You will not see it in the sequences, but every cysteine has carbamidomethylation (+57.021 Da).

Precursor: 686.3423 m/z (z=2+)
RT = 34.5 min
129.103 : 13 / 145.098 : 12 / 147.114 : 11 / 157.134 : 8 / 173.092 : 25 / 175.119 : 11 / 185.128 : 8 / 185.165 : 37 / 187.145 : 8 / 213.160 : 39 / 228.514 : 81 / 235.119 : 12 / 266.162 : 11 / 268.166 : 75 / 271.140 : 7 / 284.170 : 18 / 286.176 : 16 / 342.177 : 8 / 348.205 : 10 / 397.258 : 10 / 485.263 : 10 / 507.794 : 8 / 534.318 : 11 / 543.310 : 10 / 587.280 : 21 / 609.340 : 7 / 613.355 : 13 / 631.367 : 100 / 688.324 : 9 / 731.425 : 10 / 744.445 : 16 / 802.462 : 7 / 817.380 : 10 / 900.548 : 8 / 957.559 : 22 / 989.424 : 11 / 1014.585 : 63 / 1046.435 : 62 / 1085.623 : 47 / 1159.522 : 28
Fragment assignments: 175.119 -> y1+; 185.165 -> a2+; 213.160 -> b2+; 587.280 -> y5+; 688.324 -> y6+; 817.380 -> y7+; 989.424 -> y9+; 1046.435 -> y10+; 1159.522 -> y11+
Best match: VLIGGDETPEGQ[Deamidated]R [95%]
Mods: deamidation on Q12 | Elemental formula: C57H94N16O23 | Share of listed intensity explained: 25% | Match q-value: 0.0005 | Source protein: UDP-glucose 6-dehydrogenase (UGDH, O60701) | Residues: 178-190 | Organism: Homo sapiens | Observed mass: 1370.670 Da | Residues the ladder does not order: V1-L2, G5-D6, P9-Q12

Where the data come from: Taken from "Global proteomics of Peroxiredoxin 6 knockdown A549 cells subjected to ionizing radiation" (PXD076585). Source species: Homo sapiens. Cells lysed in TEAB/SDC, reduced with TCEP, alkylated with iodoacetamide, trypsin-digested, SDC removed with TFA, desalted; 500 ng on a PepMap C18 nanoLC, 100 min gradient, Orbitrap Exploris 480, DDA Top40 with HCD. Recorded for this sample: strain: A549; material: cells. Digestion: trypsin. The instrument was Orbitrap Exploris 480, and the fragmentation method was HCD.